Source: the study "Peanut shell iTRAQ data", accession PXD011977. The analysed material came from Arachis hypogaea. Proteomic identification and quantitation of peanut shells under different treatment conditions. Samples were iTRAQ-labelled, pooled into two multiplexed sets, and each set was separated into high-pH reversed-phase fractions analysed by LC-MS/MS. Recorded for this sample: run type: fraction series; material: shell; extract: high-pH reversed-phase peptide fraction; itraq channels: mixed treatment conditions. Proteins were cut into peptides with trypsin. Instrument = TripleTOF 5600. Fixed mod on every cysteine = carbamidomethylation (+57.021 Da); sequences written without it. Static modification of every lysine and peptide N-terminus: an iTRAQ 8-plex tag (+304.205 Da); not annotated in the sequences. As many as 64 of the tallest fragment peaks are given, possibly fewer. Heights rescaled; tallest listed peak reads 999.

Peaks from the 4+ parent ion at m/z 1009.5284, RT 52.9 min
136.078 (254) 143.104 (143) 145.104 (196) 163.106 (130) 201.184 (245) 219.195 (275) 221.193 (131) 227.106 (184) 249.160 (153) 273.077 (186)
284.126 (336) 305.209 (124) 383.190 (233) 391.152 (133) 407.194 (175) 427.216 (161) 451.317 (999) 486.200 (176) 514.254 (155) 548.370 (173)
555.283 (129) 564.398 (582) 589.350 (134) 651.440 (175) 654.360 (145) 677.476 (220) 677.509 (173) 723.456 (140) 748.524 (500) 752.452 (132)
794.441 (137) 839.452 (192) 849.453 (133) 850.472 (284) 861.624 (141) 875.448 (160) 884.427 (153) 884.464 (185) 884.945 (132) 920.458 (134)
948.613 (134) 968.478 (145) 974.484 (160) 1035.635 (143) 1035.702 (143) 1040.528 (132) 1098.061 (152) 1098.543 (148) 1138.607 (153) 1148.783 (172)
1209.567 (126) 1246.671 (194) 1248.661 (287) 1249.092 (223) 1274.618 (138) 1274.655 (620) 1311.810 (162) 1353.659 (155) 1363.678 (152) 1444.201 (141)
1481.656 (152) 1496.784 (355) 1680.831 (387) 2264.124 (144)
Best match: MFAGAGGALGHPPPDSPTLDSSEQVYISSLALLK (90%)
Modifications: only the fixed ones
Formula: C167[13C]14H288N44[15N]2O55S
Calculated mass: 4034.1284 Da
Precursor error: -10.9 ppm
Share of listed intensity explained: 49%
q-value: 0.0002
Residues whose order the peaks leave open: M1-A3, G4-G6, G7-H11, P12-D15, P17-E23, Q24-V25
Identified fragments:
451.317 → y1
1274.655 → b11
564.398 → y2
748.524 → y4
1680.831 → b15
136.078 → imm. Y
1249.092 → b23++
677.476 → y3
1246.671 → a11
839.452 → b6
407.194 → int. PPPD
1148.783 → y8
1311.810 → y9
427.216 → int. PTLD
875.448 → b16-H2O++
974.484 → b18-H2O++
514.254 → int. PTLDS
1353.659 → b12-H2O
884.427 → b16++
654.360 → b3
1035.702 → y7
861.624 → y5
1444.201 → b26++
948.613 → y6
305.209 → tag ion